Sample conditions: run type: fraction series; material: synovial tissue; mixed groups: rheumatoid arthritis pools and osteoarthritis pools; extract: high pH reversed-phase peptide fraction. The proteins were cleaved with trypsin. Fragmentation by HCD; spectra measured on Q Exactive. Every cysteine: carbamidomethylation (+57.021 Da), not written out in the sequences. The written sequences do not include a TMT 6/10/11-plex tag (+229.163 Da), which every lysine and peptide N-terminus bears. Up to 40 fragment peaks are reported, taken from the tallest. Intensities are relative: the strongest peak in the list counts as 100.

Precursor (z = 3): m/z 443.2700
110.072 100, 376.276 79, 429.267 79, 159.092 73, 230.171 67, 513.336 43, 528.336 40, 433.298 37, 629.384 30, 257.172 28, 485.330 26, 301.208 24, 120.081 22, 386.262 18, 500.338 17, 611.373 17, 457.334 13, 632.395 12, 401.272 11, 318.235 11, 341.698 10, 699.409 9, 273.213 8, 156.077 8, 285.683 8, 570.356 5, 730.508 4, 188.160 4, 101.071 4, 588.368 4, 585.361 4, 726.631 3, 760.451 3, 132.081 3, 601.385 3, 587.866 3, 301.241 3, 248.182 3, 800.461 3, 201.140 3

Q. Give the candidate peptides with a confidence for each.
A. AQVTWHK
Reliability: very strong, 99%

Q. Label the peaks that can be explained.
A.
101.07	immonium Q
110.07	immonium H
159.09	immonium W
230.17	whole tag
257.17	y2++
273.21	a1
301.21	b1
341.70	y3-NH3++
376.28	y1
401.27	a2
429.27	b2
500.34	a3
513.34	y2
528.34	b3
601.39	a4
611.37	b4-H2O
629.38	b4
699.41	y3
800.46	y4

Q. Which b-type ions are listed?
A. b1, b2, b3 and b4.

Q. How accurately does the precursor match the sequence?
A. Theoretical m/z 443.2677; mass error +5.1 ppm.